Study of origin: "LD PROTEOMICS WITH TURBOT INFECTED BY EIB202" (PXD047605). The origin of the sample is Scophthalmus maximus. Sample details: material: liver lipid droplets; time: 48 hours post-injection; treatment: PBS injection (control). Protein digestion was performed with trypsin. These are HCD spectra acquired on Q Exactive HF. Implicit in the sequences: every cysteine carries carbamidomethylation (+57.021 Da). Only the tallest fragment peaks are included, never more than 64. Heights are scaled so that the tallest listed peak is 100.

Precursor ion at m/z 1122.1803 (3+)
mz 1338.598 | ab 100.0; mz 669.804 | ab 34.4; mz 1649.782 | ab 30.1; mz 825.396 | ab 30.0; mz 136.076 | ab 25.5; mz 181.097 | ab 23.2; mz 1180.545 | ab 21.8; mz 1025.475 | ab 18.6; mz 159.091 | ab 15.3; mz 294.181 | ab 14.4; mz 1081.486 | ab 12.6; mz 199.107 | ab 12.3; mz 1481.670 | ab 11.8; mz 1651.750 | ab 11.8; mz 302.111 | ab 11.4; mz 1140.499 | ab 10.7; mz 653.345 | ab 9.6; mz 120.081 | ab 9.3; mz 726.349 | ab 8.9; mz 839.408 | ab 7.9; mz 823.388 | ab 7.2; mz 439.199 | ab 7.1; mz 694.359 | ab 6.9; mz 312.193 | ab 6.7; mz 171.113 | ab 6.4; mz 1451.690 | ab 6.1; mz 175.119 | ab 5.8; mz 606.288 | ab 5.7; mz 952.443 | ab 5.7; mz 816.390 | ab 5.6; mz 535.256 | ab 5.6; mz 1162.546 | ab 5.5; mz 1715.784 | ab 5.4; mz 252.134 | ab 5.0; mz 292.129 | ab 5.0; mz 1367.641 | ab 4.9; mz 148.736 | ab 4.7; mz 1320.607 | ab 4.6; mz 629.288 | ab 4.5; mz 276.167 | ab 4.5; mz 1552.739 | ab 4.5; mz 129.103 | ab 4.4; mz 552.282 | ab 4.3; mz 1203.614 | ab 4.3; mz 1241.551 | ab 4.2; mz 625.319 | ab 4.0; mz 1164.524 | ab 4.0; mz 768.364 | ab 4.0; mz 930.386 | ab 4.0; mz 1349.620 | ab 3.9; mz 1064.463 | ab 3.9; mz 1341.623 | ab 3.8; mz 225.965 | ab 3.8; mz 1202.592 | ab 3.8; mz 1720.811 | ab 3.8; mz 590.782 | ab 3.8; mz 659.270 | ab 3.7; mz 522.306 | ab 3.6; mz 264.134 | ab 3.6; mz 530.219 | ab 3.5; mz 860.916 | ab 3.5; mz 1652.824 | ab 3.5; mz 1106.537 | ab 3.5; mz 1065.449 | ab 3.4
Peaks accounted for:
175.119: y1 +R
276.167: y2 +T
522.306: y4 +FV
653.345: y5 +M
768.364: y6 +D
839.408: y7 +A
1025.475: y9 +GE
1140.499: y10 +D
1241.551: y11 +T
1338.598: y12 +P
669.804: y12++
1451.690: y13 +L
726.349: y13++
1552.739: y14 +T
1649.782: y15 +P
825.396: y15++
1720.811: y16 +A
860.916: y16++
292.129: b2 +QY
439.199: b3 +F
552.282: b4 +I
694.359: b6 +AA
823.388: b7 +E
952.443: b8 +E
1081.486: b9 +E
1180.545: b10 +V
1481.670: b12 +WD
1715.784: b14 +YA
1320.607: y12-H2O
816.390: y15-H2O++
535.256: b4-NH3
606.288: b5-NH3
1064.463: b9-NH3
1162.546: b10-H2O
1349.620: b11-NH3
264.134: a2
171.113: PT-CO internal
181.097: PT-H2O internal
199.107: PT internal
294.181: PTL-H2O internal
302.111: WD internal
312.193: PTL internal
625.319: PTLPTD internal
120.081: imm F
136.076: imm Y
159.091: imm W
Interpretation: QYFIAAEEEVWDYAPTLPTDGEADMFVTR, probability 0.99
PTMs: none | Error: -2.7 ppm | Matched intensity: 87% | Bond coverage: 23 of 28 | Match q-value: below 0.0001 | Neutral mass: 3363.519 Da